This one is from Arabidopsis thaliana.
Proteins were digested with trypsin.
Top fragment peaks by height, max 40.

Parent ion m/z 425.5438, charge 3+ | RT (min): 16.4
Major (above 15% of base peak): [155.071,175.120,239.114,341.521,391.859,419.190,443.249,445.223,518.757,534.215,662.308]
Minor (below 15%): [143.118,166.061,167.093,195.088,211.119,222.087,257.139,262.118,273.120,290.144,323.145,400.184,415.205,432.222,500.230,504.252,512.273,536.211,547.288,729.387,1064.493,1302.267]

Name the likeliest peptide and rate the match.
THFGGLKDEDR
Confidence in the match: 99%
Next best: none

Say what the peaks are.
175.120  y1
211.119  a2
239.114  b2
262.118  internal FGG
273.120  y2-NH3
290.144  y2
323.145  y5-NH3++
391.859  y10+++
419.190  y3
445.223  y8++
500.230  b5
518.757  y9++
534.215  y4
662.308  y5